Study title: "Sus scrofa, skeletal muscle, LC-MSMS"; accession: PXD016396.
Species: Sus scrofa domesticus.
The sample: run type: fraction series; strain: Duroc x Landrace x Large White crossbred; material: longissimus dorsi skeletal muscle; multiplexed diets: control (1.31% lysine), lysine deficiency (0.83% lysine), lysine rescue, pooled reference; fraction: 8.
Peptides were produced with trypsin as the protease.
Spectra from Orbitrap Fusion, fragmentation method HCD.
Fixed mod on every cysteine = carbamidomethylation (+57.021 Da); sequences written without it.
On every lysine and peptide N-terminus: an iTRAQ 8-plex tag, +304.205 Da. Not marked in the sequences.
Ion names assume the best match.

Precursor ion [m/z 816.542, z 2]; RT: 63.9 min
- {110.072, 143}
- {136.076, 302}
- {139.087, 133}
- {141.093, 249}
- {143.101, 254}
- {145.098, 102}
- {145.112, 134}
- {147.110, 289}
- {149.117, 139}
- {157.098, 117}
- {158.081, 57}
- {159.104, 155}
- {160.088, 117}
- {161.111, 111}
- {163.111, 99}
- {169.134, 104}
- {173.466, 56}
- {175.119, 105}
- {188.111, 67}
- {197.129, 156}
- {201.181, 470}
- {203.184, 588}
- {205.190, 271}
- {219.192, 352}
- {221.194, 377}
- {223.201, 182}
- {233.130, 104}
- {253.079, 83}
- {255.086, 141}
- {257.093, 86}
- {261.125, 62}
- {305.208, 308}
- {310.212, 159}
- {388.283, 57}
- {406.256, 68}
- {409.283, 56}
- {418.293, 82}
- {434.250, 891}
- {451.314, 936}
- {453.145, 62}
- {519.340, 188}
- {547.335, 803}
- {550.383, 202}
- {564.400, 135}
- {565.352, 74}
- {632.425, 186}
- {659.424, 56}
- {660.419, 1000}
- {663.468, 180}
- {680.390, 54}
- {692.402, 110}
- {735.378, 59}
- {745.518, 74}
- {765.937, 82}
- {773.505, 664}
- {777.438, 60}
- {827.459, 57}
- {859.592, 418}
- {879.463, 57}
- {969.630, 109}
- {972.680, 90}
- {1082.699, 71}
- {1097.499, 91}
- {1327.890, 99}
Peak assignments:
y1	451.314
y2	550.383
y3	663.468
y5	859.592
y6	972.680
b1	434.250
b2	547.335
b3	660.419
b4	773.505
b6	969.630
b7	1082.699
y4-NH3	745.518
a1	406.256
a2	519.340
a3	632.425
int(PV-CO)	169.134
int(PV)	197.129
int(LPV)	310.212
Best hit: ELLLPVLVK - 99%
Theoretical neutral mass: 1631.0847 Da; Observed mass: 1631.069 Da; Residues the ladder does not order: P5-V6